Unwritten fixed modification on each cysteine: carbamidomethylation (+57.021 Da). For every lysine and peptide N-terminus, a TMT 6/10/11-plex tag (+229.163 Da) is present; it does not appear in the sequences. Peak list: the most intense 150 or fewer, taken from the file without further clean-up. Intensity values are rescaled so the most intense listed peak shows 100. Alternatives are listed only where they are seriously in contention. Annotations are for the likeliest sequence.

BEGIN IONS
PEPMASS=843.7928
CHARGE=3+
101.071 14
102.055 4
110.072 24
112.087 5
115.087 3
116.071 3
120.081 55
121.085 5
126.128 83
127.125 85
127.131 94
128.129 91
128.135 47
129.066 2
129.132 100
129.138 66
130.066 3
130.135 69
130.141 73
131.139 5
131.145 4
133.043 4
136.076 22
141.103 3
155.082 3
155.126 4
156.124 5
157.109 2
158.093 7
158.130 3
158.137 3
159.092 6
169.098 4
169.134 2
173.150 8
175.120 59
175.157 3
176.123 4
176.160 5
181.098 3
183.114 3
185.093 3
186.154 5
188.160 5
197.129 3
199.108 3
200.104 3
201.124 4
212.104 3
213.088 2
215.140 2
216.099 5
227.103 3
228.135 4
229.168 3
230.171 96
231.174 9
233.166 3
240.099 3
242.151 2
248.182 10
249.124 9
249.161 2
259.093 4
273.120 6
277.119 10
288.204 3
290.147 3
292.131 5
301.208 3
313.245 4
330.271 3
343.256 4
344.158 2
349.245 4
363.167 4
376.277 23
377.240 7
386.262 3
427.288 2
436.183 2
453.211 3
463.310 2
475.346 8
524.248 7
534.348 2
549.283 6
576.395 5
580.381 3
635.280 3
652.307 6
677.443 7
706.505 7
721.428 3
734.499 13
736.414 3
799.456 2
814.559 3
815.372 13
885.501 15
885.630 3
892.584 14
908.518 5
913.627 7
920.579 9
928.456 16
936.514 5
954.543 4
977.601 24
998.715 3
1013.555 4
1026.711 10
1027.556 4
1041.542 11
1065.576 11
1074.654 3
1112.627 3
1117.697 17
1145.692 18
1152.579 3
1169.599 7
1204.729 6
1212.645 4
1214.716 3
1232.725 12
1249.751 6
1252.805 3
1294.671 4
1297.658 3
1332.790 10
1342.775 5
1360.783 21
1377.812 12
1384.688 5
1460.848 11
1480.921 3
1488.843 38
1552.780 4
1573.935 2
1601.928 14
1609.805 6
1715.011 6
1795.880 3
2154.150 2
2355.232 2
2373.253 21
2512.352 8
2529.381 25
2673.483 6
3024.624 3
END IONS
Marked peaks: 129.132 = reporter, 230.171 = intact tag, 127.131 = reporter, 128.129 = reporter, 127.125 = reporter, 126.128 = reporter, 130.141 = reporter, 130.135 = reporter, 129.138 = reporter, 175.120 = y1, 120.081 = immonium F, 128.135 = reporter, 1488.843 = b9, 2529.381 = parent, 977.601 = b4, 136.076 = immonium Y, 1360.783 = b8, 1145.692 = b6, 1117.697 = a6, 928.456 = y7, 1601.928 = b10, 101.071 = immonium Q, 892.584 = a3, 815.372 = y6, 734.499 = b2, 1232.725 = b7, 1460.848 = a9, 1041.542 = y8, 1332.790 = a8, 231.174 = intact tag isotope, 920.579 = b3, 158.093 = y1-NH3, 377.240 = b1, 1169.599 = y9, 524.248 = y4, 706.505 = a2, 1204.729 = a7, 652.307 = y5, 1715.011 = b11, 1609.805 = y14, 273.120 = y2-NH3, 159.092 = immonium W, 1384.688 = y11, 292.131 = internal YQ, 131.139 = reporter, 1342.775 = b8-H2O, 216.099 = internal SQ, 121.085 = immonium F isotope, 112.087 = immonium R-NH3, 131.145 = reporter, 349.245 = a1, 169.098 = internal PA, 1552.780 = y13, 363.167 = internal YQA, 176.123 = y1 isotope, 141.103 = internal PA-CO, 453.211 = y3, 1297.658 = y10, 1214.716 = b7-H2O, 290.147 = y2, 155.082 = internal GP, 1074.654 = b5, 1152.579 = y9-NH3, 1795.880 = y15, 200.104 = internal QA, 635.280 = y5-NH3, 736.414 = b9-NH3++, 344.158 = internal SQQ, 157.109 = y1-H2O, 242.151 = internal QI, 436.183 = y3-NH3, 1573.935 = a10
Potential peptides:
#1 FKWGPASQQILYQAYDR [99%]
PTMs: only the fixed ones
Chemical formula: C113[13C]8H179N27[15N]2O30
Precursor mass error: -0.6 ppm
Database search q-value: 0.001
Protein match: Hepatocyte nuclear factor 1-beta (HNF1B, P35680)
Position in protein: 236-252
Observed mass: 2528.357 Da
Order taken from the database: none

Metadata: The sample comes from Homo sapiens. Digested with trypsin. Instrument for these spectra: Q Exactive HF-X. Charge deconvolution was applied to those fragments whose charge was readable.